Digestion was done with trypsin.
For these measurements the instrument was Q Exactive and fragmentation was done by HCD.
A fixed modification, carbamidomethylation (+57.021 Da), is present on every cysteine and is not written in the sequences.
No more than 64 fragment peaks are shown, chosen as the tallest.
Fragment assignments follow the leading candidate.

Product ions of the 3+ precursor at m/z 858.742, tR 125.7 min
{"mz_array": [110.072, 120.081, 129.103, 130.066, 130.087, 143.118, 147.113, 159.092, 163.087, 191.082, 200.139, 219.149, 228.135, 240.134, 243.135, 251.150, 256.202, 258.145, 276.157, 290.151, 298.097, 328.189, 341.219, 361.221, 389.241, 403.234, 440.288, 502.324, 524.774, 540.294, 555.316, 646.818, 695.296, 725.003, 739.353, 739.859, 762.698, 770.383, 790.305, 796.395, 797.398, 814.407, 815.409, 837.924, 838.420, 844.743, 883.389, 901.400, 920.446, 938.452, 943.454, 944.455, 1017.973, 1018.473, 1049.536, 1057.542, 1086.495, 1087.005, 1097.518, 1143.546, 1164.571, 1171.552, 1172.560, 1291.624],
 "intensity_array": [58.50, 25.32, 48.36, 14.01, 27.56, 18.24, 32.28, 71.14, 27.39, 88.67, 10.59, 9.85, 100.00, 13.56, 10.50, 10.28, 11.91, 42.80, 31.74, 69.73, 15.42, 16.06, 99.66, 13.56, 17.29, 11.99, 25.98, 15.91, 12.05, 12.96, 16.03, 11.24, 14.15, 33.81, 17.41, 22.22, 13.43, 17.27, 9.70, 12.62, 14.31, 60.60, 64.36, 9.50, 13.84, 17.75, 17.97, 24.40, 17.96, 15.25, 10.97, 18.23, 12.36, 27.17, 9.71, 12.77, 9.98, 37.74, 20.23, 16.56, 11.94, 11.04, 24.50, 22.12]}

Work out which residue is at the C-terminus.
The residue is lysine (K).

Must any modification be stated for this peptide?
Yes, this peptide has carbamylation on the N-terminus.

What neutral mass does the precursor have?
By the relation M = (m/z − 1.00728) × 3, M is 2573.204 Da.

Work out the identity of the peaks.
110.072 is H immonium, 120.081 is F immonium, 129.103 is y1-H2O, 130.087 is y1-NH3, 147.113 is y1, 159.092 is W immonium, 163.087 is a1, 191.082 is b1, 243.135 is internal EL, 251.150 is internal IH, 258.145 is y2-H2O, 276.157 is y2, 290.151 is b2, 298.097 is internal HC, 389.241 is y3, 403.234 is b3, 502.324 is y4, 524.774 is y8++, 540.294 is b4, 739.353 is y12++, 739.859 is y12++ iso1, 883.389 is b7-H2O, 901.400 is b7, 920.446 is y7, 1017.973 is y17++, 1018.473 is y17++ iso1, 1086.495 is y18++, 1097.518 is b9, 1291.624 is y11

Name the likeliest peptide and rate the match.
[Carbamyl]-FVIHCNSPVWGADKCEELLEK
Posterior probability: 90%

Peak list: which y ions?
y1, y2, y3, y4, y7, y8, y11, y12, y17 and y18.

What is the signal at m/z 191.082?
m/z 191.082 is labelled b1, which refers to the first residue (F), charge 1+.

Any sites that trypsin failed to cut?
The sequence shows 1: after K14.